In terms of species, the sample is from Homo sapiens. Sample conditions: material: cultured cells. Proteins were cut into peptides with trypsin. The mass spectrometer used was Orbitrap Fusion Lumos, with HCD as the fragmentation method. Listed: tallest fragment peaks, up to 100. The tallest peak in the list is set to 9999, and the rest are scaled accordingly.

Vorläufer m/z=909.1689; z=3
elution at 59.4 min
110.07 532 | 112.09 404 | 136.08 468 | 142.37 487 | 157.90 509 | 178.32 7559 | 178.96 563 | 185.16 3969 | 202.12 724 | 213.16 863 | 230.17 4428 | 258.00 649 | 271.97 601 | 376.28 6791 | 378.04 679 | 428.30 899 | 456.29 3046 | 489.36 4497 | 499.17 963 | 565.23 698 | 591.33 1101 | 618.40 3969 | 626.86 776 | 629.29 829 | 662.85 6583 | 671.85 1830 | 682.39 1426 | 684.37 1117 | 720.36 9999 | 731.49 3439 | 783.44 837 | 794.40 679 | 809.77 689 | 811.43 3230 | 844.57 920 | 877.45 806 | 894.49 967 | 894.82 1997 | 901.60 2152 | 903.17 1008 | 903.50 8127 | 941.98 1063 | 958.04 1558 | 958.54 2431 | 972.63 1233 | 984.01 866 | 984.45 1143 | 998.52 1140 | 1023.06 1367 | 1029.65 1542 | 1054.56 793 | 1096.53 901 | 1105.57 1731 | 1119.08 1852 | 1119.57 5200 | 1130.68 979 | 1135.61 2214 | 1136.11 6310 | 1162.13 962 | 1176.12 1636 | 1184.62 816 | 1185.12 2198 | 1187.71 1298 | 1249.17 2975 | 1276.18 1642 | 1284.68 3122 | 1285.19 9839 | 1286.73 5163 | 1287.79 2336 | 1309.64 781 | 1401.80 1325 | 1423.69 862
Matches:
  IVSRPEELREDDVGTGAGLLEIK(+229.16) - 99%
Modifications: a TMT 6/10/11-plex tag on K23; Calculated mass: 2724.4861 Da; Share of listed intensity explained: 51%; Cleavages seen: 15 of 22; Protein: T-complex protein 1 subunit gamma (CCT3, P49368); Taxon: Homo sapiens; Order taken from the database: I1-V2, S3-R4, P5-E6, L8-D11, G14-T15
Annotation: {"b12++": 720.36, "precursor-NH3+++": 903.50, "y1": 376.28, "b11++": 662.85, "y2": 489.36, "whole tag": 230.17, "a2": 185.16, "y3": 618.40, "y4": 731.49, "b7": 811.43, "b4": 456.29, "y16++ isotope": 958.54, "y19++": 1135.61, "y6": 901.60, "b21++": 1119.08, "y16++": 958.04, "y8": 1029.65, "b6": 682.39, "y12": 1401.80, "y10": 1187.71, "y7": 972.63, "precursor-H2O+++": 903.17, "y5": 844.57, "a4": 428.30, "b2": 213.16, "b16++": 877.45, "b20++": 1054.56, "b7-NH3": 794.40, "imm(R-NH3)": 112.09}